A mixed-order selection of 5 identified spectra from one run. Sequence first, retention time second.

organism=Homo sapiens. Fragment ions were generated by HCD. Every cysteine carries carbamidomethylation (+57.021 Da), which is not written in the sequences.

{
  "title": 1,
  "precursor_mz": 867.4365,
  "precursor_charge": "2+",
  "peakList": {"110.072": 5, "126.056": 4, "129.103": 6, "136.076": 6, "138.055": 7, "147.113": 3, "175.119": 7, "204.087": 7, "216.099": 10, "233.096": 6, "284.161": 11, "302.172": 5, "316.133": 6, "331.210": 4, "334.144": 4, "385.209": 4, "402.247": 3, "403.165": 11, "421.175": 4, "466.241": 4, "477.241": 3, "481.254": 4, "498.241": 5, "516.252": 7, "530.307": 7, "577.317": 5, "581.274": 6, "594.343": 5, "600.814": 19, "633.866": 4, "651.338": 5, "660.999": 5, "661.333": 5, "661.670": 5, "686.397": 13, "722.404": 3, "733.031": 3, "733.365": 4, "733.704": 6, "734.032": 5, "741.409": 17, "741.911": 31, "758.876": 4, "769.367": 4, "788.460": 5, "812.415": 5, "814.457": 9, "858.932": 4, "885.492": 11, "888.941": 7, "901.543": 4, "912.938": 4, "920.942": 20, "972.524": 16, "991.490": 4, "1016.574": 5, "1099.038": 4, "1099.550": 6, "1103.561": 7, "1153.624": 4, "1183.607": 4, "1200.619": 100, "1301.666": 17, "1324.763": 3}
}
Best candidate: ISTMTPMSAQGVQAGVR
Match confidence: 0.99
Fragment matches: 175.119 is y1 | 233.096 is int. TM | 284.161 is b3-H2O | 302.172 is b3 | 316.133 is int. PMS | 331.210 is y3 | 334.144 is int. TMT | 402.247 is y4 | 421.175 is int. STMT | 516.252 is b5-H2O | 530.307 is y5 | 600.814 is y12++ | 651.338 is y13++ | 686.397 is y7 | 814.457 is y8 | 858.932 is parent-NH3++ | 885.492 is y9 | 972.524 is y10 | 1103.561 is y11 | 1200.619 is y12 | 1301.666 is y13
Elution time: 40.4 minutes

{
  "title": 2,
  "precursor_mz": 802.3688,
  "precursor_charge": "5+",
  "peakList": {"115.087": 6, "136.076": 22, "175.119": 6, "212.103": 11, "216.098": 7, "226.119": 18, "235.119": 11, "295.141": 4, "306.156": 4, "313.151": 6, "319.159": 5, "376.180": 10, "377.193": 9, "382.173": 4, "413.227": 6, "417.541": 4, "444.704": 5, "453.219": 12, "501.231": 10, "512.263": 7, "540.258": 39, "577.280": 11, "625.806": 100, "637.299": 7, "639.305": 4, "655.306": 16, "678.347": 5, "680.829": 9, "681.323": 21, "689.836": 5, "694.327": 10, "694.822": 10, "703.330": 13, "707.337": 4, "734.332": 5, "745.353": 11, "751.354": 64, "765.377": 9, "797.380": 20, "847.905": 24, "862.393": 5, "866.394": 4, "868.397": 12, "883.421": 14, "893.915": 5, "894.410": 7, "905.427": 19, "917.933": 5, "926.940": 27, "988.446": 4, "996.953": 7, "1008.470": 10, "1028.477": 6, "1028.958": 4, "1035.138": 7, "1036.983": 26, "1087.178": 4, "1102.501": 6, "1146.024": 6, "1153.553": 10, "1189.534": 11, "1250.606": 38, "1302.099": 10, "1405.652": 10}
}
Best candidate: PHAAYPNPGPSTSQPQSSMGYSATSQQPPQYSHQTHR
Match confidence: 0.99
Fragment matches: 136.076 is imm Y | 175.119 is y1 | 212.103 is int. PN | 216.098 is int. SQ | 226.119 is int. QP | 235.119 is b2 | 295.141 is int. SQP-H2O | 306.156 is b3 | 313.151 is int. SQP | 319.159 is b6++ | 376.180 is b7++ | 377.193 is b4 | 413.227 is y3 | 417.541 is y10+++ | 444.704 is b9-NH3++ | 453.219 is b9++ | 501.231 is int. PSTSQ | 512.263 is a5 | 540.258 is b5 | 577.280 is y9++ | 625.806 is y10++ | 639.305 is b13++ | 678.347 is y5 | 680.829 is y11-H2O++ | 681.323 is y11-NH3++ | 689.836 is y11++ | 694.327 is b14-H2O++ | 694.822 is b14-NH3++ | 703.330 is b14++ | 734.332 is b7-NH3 | 745.353 is y12-NH3++ | 751.354 is b7 | 765.377 is y6 | 797.380 is y13++ | 847.905 is y14++ | 868.397 is y23+++ | 883.421 is y15++ | 893.915 is b18-H2O++ | 894.410 is b18-NH3++ | 905.427 is b9 | 917.933 is y16-H2O++ | 926.940 is y16++ | 996.953 is b20++ | 1008.470 is y17++ | 1028.477 is y18-NH3++ | 1035.138 is y28+++ | 1036.983 is y18++ | 1102.501 is y19++ | 1146.024 is y20++ | 1153.553 is y9 | 1189.534 is y21++ | 1250.606 is y10 | 1302.099 is y23++ | 1405.652 is b14
Elution time: 32.7 minutes

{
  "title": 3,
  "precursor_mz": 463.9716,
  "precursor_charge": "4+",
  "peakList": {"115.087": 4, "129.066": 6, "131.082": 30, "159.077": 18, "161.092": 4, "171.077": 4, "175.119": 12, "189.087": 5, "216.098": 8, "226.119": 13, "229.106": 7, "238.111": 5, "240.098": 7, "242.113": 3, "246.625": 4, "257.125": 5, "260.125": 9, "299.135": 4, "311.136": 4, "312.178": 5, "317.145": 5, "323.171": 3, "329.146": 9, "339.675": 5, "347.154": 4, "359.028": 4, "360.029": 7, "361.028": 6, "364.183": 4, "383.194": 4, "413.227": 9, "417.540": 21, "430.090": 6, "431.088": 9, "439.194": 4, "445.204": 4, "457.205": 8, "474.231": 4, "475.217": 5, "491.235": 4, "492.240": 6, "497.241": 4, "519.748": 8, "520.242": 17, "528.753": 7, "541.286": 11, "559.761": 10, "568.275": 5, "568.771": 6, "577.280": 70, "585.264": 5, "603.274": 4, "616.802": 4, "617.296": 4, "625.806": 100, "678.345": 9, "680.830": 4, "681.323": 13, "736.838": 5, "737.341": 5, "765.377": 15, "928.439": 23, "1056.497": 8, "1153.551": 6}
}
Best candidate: SATSQQPPQYSHQTHR
Match confidence: 0.99
Fragment matches: 131.082 is a2 | 159.077 is b2 | 161.092 is int. TS-CO | 171.077 is int. TS-H2O | 175.119 is y1 | 189.087 is int. TS | 216.098 is int. SQ | 226.119 is int. QP | 242.113 is b3-H2O | 257.125 is int. QQ | 260.125 is b3 | 299.135 is int. TSQ-H2O | 312.178 is y2 | 317.145 is int. TSQ | 323.171 is int. QPP | 329.146 is b4-H2O | 339.675 is y5++ | 347.154 is b4 | 383.194 is y6++ | 413.227 is y3 | 417.540 is y10+++ | 445.204 is int. TSQQ | 457.205 is b5-H2O | 475.217 is b5 | 519.748 is y8-H2O++ | 520.242 is y8-NH3++ | 528.753 is y8++ | 541.286 is y4 | 568.275 is y9-H2O++ | 568.771 is y9-NH3++ | 577.280 is y9++ | 585.264 is b6-H2O | 603.274 is b6 | 616.802 is y10-H2O++ | 617.296 is y10-NH3++ | 625.806 is y10++ | 678.345 is y5 | 680.830 is y11-H2O++ | 681.323 is y11-NH3++ | 765.377 is y6 | 928.439 is y7 | 1056.497 is y8 | 1153.551 is y9
Elution time: 24.0 minutes

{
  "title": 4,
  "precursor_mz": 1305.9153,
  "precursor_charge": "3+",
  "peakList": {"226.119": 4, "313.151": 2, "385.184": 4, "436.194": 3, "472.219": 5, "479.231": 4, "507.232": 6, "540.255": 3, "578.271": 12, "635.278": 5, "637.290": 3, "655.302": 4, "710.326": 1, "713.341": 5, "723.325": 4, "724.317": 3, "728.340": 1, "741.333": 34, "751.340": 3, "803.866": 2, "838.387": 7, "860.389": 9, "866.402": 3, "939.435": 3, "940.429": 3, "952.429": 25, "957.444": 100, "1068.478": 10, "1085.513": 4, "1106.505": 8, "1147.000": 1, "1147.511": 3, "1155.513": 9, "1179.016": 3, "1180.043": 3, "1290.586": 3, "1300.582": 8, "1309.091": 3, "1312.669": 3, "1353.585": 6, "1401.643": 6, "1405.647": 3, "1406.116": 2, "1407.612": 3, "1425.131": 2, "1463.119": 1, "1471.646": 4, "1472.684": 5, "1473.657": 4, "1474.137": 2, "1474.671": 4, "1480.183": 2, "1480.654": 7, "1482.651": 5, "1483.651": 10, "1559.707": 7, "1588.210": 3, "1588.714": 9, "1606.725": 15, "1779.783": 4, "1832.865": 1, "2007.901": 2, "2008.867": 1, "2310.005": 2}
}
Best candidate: SNPHAAYPNPGPSTSQPQSSMGYSATSQQPPQYSHQT
Match confidence: 0.99
Fragment matches: 226.119 is int. QP | 313.151 is int. SQP | 385.184 is y3 | 436.194 is b4 | 472.219 is y4 | 479.231 is y8++ | 507.232 is b5 | 540.255 is int. PHAAY | 578.271 is b6 | 635.278 is y5 | 637.290 is b13-NH3++ | 710.326 is int. PPQYSH | 713.341 is a7 | 723.325 is b7-H2O | 741.333 is b7 | 803.866 is b16++ | 838.387 is b8 | 860.389 is y7 | 939.435 is y8-H2O | 940.429 is y8-NH3 | 952.429 is b9 | 957.444 is y8 | 1068.478 is y9-NH3 | 1085.513 is y9 | 1106.505 is b11 | 1147.000 is y21-NH3++ | 1147.511 is y21-NH3++ isotope | 1155.513 is y21++ | 1179.016 is b23++ | 1290.586 is b13 | 1300.582 is y11 | 1401.643 is y12 | 1407.612 is b28-NH3++ | 1425.131 is y27-H2O++ | 1471.646 is b29-NH3++ | 1472.684 is y13 | 1473.657 is y28-H2O++ | 1474.137 is y28-NH3++ | 1482.651 is y28++ | 1559.707 is y14 | 1588.210 is y30++ | 1588.714 is b16-H2O | 1606.725 is b16 | 1779.783 is y16 | 2310.005 is y21
Elution time: 35.3 minutes

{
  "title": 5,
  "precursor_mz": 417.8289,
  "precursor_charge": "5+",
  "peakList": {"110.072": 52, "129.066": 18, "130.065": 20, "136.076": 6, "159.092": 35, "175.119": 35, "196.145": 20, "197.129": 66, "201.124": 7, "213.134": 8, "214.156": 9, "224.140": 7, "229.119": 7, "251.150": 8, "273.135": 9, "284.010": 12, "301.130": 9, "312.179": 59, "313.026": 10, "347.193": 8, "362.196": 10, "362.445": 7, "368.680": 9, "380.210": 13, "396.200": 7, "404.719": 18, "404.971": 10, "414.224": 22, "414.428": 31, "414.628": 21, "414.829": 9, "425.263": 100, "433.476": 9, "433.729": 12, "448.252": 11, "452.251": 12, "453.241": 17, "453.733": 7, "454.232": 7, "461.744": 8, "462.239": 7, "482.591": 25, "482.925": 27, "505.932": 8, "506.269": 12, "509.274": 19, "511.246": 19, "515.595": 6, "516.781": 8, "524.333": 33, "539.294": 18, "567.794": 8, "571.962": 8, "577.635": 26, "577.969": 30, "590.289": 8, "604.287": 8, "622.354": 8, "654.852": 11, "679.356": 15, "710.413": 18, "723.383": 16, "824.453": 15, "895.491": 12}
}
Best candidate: QILDGIHYLHANWVLHR
Match confidence: 0.99
Fragment matches: 110.072 is imm H | 136.076 is imm Y | 159.092 is imm W | 175.119 is y1 | 201.124 is int. LD-CO | 213.134 is y3++ | 214.156 is a2 | 224.140 is b2-H2O | 229.119 is int. LD | 251.150 is int. IH | 273.135 is int. HY-CO | 301.130 is int. HY | 312.179 is y2 | 347.193 is y5-NH3++ | 380.210 is b7-H2O++ | 414.224 is parent-H2O^5 | 414.428 is parent-NH3^5 | 414.628 is parent-NH3^5 isotope | 414.829 is parent-NH3^5 2nd isotope | 425.263 is y3 | 448.252 is y7++ | 452.251 is b4-H2O | 453.241 is b4-NH3 | 461.744 is b8-H2O++ | 462.239 is b8-NH3++ | 482.591 is y11+++ | 482.925 is y11+++ isotope | 509.274 is b5-H2O | 516.781 is y8++ | 524.333 is y4 | 539.294 is y13+++ | 577.635 is y14+++ | 577.969 is y14+++ isotope | 622.354 is b6-H2O | 654.852 is y10++ | 679.356 is b12-H2O++ | 710.413 is y5 | 723.383 is y11++ | 824.453 is y6 | 895.491 is y7
Elution time: 50.3 minutes